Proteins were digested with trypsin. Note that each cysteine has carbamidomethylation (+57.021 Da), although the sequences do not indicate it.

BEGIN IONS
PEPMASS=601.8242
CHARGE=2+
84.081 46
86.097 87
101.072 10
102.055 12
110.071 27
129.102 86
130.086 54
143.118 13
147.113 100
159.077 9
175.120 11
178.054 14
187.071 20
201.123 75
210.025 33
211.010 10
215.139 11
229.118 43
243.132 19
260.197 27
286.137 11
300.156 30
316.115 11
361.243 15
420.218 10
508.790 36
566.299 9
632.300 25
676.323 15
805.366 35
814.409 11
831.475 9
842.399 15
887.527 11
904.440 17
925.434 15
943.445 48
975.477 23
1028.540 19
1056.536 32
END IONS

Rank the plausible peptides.
ADEAERGITIK (very strong, 99%)

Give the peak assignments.
immonium K-NH3 (84.08), immonium L/I (86.10), immonium E (102.06), y1-H2O (129.10), y1-NH3 (130.09), y1 (147.11), a2 (159.08), b2 (187.07), internal IT (215.14), y2 (260.20), b3 (316.12), y3 (361.24), y9++ (508.79), y10++ (566.30), a8 (814.41), b8 (842.40), y8 (887.53), b9-H2O (925.43), b9 (943.45), a10 (1028.54), b10 (1056.54)

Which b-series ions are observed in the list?
b2, b3, b8, b9 and b10.

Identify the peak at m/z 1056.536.
m/z 1056.536 is b10: the first 10 residues (ADEAERGITI), charge 1+.

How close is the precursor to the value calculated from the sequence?
+3.0 ppm, based on a calculated m/z of 601.8224.

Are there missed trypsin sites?
1 skipped, after R6.